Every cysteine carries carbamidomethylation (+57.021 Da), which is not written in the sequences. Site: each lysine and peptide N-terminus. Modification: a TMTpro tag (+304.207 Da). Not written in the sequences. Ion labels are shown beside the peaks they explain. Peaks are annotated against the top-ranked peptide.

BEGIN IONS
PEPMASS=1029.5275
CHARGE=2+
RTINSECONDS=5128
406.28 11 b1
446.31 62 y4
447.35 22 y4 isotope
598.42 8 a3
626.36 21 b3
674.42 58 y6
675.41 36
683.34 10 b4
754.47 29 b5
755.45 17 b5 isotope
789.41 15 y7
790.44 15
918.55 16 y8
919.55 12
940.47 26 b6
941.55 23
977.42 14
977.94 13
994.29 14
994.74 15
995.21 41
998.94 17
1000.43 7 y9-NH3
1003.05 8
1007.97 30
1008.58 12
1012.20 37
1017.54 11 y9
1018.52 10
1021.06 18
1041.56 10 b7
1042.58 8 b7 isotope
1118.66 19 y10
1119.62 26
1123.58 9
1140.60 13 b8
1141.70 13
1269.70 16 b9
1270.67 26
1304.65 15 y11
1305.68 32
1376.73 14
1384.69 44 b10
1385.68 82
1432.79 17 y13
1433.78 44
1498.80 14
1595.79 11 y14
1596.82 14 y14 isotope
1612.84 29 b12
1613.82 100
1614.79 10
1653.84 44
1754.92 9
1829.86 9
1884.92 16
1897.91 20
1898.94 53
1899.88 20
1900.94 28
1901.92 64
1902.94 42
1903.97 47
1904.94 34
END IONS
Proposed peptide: TGYGAWTVEDLDTGLR
Estimated probability: 0.99
Formula: C85[13C]7H141N21[15N]2O30
Explained intensity: 32%
Cleavages seen: 11 of 15
Neutral mass: 2057.040 Da
Order not shown by the fragments: L11-D12, T13-R16

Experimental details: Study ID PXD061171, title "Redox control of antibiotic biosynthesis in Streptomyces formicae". Source species: Streptomyces formicae. Sample conditions: material: whole-cell biomass; medium: SFM agar; time: 5 days growth. The protein sample was treated with trypsin for digestion. The measurements used Orbitrap Eclipse as the mass spectrometer and CID for fragmentation. Expect fragment mass errors of up to 0.5 m/z.